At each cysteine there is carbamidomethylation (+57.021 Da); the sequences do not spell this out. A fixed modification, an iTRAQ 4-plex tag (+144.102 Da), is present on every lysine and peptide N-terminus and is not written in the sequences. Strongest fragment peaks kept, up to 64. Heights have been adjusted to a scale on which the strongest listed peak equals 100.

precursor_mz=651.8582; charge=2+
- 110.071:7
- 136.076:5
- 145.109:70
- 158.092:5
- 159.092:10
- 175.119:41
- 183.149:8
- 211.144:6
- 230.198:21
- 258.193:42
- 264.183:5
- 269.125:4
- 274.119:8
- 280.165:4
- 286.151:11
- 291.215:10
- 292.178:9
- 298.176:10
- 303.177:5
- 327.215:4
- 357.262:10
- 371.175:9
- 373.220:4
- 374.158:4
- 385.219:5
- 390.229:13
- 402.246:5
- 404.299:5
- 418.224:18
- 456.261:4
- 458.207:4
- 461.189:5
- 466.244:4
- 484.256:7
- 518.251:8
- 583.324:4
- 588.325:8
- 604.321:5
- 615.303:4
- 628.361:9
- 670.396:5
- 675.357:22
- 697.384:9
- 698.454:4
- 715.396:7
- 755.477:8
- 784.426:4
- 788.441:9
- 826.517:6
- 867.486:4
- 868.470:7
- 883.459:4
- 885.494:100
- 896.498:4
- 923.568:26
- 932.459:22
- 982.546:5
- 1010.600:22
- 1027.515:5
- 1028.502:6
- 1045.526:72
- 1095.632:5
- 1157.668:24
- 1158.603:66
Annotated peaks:
ion	m/z
y1	175.119
y2	303.177
y3	402.246
y4	588.325
y5	675.357
y6	788.441
y7	885.494
y8	1045.526
b1	258.193
b2	418.224
b4	628.361
b5	715.396
y1-NH3	158.092
y2-NH3	286.151
y3-NH3	385.219
y7-H2O	867.486
y7-NH3	868.470
y8-H2O	1027.515
y8-NH3	1028.502
b5-H2O	697.384
b6-H2O	883.459
a1	230.198
a2	390.229
int PI-CO	183.149
int PI	211.144
int SW	274.119
int PIS-H2O	280.165
int PIS	298.176
int CPI	371.175
int CPIS	458.207
int PISW	484.256
int PISWV	583.324
immonium W	159.092
whole tag	145.109
Proposed sequence: LCPISWVQR, probability 99%
PTMs: only the fixed ones
Calculated monoisotopic mass: 1301.7036 Da
Precursor error: -1.4 ppm
Share of listed intensity explained: 66%
Backbone bonds with an ion: 8 of 8
Observed mass: 1301.702 Da
Specificity: one end was not made by the enzyme
Stretches of unproven order: none

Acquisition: Organism: Mus musculus. Sample details: material: sperm; itraq mix: Cmtm4 knockout and wild type. Enzyme: trypsin. The mass spectrometer used for acquisition was Q Exactive.